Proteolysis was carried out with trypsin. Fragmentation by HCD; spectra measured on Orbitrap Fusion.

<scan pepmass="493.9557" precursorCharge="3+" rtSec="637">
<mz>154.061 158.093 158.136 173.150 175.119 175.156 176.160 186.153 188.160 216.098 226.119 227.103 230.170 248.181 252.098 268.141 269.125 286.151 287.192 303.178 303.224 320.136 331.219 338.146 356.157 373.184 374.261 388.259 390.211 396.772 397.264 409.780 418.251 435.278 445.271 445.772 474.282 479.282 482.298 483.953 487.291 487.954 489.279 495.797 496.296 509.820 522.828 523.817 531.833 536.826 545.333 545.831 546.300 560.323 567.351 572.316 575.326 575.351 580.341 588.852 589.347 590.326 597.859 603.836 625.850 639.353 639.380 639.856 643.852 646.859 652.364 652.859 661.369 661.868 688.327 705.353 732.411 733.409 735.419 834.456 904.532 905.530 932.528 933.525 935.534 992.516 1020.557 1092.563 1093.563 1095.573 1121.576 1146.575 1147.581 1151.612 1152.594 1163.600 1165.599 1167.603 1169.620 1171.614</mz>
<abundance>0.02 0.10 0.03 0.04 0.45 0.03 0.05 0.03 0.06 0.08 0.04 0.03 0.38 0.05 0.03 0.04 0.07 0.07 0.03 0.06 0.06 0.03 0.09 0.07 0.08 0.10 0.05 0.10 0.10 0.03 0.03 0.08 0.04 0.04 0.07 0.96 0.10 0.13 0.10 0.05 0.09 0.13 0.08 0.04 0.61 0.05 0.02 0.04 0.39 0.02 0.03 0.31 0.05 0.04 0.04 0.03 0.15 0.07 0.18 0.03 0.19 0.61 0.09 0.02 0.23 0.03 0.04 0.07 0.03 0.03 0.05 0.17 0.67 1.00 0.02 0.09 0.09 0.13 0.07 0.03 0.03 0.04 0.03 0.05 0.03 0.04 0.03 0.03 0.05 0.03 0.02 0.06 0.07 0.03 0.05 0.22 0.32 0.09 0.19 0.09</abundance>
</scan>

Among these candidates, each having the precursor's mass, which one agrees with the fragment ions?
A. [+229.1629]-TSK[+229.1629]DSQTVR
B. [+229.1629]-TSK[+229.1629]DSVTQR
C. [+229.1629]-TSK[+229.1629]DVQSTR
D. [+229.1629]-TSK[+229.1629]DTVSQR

Option D: [+229.1629]-TSK[+229.1629]DTVSQR.

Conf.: confident
Assigned peaks: y1-NH3+ 158.093, y1+ 175.119, internal SQ 216.098, cleaved tag 230.170, y2-NH3+ 286.151, y2+ 303.178, a1+ 303.224, b1+ 331.219, y3-NH3+ 373.184, b3++ 388.259, y3+ 390.211, b2+ 418.251, b4++ 445.772, b5-H2O++ 487.291, prec-H2O+++ 487.954, y4+ 489.279, b5++ 496.296, b6-H2O++ 536.826, b6++ 545.831, internal SK[+229.1629]D 560.323, y5-H2O+ 572.316, y8++ 575.326, b7-H2O++ 580.341, b7++ 589.347, y5+ 590.326, internal SK[+229.1629]DT 661.369, y6-NH3+ 688.327, y6+ 705.353